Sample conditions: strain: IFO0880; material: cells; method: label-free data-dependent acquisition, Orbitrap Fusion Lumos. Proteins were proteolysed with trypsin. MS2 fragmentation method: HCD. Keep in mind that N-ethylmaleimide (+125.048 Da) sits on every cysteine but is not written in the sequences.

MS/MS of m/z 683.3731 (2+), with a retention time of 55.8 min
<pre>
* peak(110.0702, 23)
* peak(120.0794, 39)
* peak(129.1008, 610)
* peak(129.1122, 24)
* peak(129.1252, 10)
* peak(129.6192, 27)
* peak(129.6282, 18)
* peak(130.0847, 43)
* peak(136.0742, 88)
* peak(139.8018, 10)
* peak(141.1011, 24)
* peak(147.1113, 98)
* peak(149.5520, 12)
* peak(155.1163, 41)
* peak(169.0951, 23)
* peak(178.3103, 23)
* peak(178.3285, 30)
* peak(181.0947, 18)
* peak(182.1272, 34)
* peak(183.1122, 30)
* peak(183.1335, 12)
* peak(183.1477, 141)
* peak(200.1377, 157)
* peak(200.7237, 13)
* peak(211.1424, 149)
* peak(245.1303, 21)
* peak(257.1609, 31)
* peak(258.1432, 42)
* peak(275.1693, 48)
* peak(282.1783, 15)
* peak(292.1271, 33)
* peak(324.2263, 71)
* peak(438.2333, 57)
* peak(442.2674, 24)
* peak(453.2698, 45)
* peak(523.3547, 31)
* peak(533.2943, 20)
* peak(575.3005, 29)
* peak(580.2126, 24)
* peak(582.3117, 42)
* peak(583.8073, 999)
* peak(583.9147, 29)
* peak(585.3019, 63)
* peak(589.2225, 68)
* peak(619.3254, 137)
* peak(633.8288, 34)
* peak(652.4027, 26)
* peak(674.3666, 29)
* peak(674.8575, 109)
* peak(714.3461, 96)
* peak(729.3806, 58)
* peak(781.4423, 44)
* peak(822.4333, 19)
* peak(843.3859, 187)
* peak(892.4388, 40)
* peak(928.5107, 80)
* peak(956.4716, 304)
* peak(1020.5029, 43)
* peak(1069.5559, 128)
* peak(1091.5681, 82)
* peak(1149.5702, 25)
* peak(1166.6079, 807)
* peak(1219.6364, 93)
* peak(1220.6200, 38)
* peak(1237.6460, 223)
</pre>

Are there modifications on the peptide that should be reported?
The answer is no.

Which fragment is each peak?
y1 (147.1113), y2 (275.1693), y3 (438.2333), y4 (585.3019), y5 (714.3461), y6 (843.3859), y7 (956.4716), y8 (1069.5559), y9 (1166.6079), y9++ (583.8073), y10 (1237.6460), y10++ (619.3254), b2 (200.1377), b5 (523.3547), b6 (652.4027), b7 (781.4423), b8 (928.5107), b9 (1091.5681), b10 (1219.6364), y1-H2O (129.1008), y1-NH3 (130.0847), y2-H2O (257.1609), y2-NH3 (258.1432), y9-NH3 (1149.5702), y9-NH3++ (575.3005), y10-NH3 (1220.6200), b2-H2O (182.1272), b2-NH3 (183.1122), p-H2O++ (674.3666), p-NH3++ (674.8575), internal AP-CO (141.1011), internal AP (169.0951), internal PL-CO (183.1477), internal PL (211.1424), internal APL (282.1783), internal YQ (292.1271), internal PLL (324.2263), internal PLLE (453.2698), internal PLLEE (582.3117), internal PLLEEF (729.3806), imm. F (120.0794), imm. Y (136.0742)

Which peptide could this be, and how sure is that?
KAPLLEEFYQK, probability 0.99

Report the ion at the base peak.
The ion y9++ accounts for m/z 583.8073: the last 9 residues (PLLEEFYQK), charge 2+.

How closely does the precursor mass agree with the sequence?
The m/z should be 683.3743 in theory, so the error is -1.7 ppm.